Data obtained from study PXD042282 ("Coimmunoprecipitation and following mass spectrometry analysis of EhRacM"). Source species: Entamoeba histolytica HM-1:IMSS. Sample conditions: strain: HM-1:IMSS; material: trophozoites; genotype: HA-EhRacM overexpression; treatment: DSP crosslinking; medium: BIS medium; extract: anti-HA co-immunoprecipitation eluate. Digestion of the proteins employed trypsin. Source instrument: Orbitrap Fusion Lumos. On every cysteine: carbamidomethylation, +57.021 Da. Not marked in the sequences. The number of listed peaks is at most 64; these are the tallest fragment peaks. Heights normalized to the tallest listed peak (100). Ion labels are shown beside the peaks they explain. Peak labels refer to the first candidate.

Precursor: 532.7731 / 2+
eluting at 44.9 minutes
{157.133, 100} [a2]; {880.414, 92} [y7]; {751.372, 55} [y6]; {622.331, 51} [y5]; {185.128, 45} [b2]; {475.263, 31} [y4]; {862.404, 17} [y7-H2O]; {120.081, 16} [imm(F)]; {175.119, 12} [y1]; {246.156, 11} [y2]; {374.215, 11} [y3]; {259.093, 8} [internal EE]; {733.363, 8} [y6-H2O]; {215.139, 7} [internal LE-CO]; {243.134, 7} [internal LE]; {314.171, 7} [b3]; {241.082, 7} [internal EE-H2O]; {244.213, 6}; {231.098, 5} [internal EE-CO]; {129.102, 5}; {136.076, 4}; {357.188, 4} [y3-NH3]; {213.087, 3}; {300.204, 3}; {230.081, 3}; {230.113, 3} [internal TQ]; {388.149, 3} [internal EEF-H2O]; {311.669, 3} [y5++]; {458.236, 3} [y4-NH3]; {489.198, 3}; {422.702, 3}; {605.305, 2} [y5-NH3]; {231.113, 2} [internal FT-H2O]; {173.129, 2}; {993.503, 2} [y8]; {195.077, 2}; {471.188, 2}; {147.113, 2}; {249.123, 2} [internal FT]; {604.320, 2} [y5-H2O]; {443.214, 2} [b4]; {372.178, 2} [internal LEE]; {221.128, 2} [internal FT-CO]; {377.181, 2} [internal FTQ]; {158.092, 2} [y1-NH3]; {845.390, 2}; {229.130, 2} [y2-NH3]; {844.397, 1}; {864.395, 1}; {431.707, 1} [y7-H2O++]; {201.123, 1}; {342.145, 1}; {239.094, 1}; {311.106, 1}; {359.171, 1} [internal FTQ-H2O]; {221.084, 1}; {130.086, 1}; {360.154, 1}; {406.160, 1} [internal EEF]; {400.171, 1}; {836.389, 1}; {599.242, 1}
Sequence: ALEEFTQAR
Estimated probability: 0.99
Modifications: none; Elemental formula: C46H73N13O16; Theoretical neutral mass: 1063.5298 Da; Bonds covered: 8 of 8; Protein: Filopodin, putative (EHI_080740, C4M9P2); Taxon: Entamoeba histolytica; Observed mass: 1063.532 Da; Order taken from the database: none